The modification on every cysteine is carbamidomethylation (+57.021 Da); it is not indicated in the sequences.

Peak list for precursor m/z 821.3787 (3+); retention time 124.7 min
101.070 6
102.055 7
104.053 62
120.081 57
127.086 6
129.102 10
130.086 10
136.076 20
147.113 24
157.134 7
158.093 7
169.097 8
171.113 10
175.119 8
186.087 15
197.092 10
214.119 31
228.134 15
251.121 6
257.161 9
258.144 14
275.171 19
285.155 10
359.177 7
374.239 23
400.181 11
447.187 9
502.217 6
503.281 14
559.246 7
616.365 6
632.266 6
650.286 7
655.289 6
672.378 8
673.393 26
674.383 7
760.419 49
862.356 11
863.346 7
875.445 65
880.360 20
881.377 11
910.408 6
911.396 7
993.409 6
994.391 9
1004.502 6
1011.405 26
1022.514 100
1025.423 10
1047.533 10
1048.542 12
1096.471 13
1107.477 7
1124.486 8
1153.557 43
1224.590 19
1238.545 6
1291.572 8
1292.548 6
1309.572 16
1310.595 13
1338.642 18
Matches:
1) VNADSYTEMLNAMFDSGLEVQK [secure, 99%]
Error: +0.1 ppm
Intensity explained: 84%
Cleavages seen: 17 of 21
Precursor neutral mass: 2461.114 Da
Interpreted peaks:
ion	m/z
y1	147.113
y2	275.171
y3	374.239
y4	503.281
y5	616.365
y6	673.393
y7	760.419
y8	875.445
y9	1022.514
y10	1153.557
y11	1224.590
y12	1338.642
b2	214.119
b3	285.155
b4	400.181
b8	880.360
b9	1011.405
b10	1124.486
b11	1238.545
b12	1309.572
y1-H2O	129.102
y1-NH3	130.086
y2-NH3	258.144
y9-H2O	1004.502
b2-NH3	197.092
b6-H2O	632.266
b8-H2O	862.356
b8-NH3	863.346
b9-H2O	993.409
b9-NH3	994.391
b10-NH3	1107.477
b12-H2O	1291.572
b12-NH3	1292.548
a3	257.161
NA-CO internal	158.093
GL internal	171.113
NA internal	186.087
LN internal	228.134
MLN internal	359.177
immonium Q	101.070
immonium E	102.055
immonium M	104.053
immonium F	120.081
immonium Y	136.076

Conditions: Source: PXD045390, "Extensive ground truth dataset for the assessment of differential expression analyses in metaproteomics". Proteins were proteolysed with trypsin. Acquired on Orbitrap Exploris 480 with HCD.